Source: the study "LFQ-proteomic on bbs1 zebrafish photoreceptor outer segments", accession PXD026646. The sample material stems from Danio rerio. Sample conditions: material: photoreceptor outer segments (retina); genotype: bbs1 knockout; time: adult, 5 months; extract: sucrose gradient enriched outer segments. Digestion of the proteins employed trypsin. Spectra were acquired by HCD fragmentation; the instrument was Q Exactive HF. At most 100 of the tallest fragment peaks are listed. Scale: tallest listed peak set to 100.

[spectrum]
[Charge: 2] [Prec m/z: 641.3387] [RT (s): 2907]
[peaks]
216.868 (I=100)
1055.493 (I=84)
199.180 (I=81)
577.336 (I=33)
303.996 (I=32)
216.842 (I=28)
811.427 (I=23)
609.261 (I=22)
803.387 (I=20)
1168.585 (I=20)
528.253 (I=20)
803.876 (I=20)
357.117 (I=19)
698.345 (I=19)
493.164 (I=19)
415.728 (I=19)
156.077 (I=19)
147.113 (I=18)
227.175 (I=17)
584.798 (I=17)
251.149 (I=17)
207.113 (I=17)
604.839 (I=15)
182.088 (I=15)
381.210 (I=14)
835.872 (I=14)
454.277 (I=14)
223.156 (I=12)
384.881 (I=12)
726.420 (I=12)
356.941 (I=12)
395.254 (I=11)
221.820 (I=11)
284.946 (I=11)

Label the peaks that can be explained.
[(147.113, "y1"), (454.277, "y4"), (698.345, "y6"), (811.427, "y7"), (1055.493, "y9"), (528.253, "y9(2+)"), (1168.585, "y10"), (584.798, "y10(2+)"), (227.175, "b2"), (199.180, "a2")]

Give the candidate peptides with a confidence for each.
ILDEIDEHGIK
Confidence: 99%
Other candidates: n/a